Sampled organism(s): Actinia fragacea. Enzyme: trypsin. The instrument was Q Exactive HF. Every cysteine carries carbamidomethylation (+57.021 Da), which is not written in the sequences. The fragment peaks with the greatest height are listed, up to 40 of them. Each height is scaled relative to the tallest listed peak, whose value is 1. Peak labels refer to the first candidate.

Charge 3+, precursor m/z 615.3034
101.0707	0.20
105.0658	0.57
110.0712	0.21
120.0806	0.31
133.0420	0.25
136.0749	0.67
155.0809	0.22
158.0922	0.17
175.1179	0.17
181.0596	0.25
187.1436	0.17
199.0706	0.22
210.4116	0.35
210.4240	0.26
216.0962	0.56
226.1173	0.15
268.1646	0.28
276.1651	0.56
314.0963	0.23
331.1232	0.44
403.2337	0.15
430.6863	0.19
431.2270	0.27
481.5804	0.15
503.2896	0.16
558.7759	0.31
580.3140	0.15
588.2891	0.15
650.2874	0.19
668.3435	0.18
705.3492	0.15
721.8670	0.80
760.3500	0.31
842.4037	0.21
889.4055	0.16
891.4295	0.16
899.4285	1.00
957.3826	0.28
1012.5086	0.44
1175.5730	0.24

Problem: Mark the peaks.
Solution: y1 +R at 175.1179 | y4 +VTQ at 503.2896 | y6 +SD at 705.3492 | y7 +H at 842.4037 | y8 +G at 899.4285 | y9 +I at 1012.5086 | y10 +Y at 1175.5730 | y10^2 at 588.2891 | y13^2 +PGL at 721.8670 | b2 +SQ at 216.0962 | b3 +D at 331.1232 | y1-17 at 158.0922 | b2-17 at 199.0706 | b3-17 at 314.0963 | int. PG at 155.0809 | int. APG at 226.1173 | int. PGL at 268.1646 | int. PGLY at 431.2270 | imm(Q) at 101.0707 | imm(H) at 110.0712 | imm(Y) at 136.0749

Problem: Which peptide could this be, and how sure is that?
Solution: SQDAPGLYIGHSDVTQR
Confidence: confident, 99%

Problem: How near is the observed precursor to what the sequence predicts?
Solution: The error is +1.3 ppm, given a calculated m/z of 615.3026.

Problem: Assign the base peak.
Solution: m/z 899.4285 = y8; the last 8 residues (GHSDVTQR), charge 1+.

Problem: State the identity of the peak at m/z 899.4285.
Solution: At m/z 899.4285 the ion is y8, which denotes the last 8 residues (GHSDVTQR), charge 1+.

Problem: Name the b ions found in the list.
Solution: b2 and b3.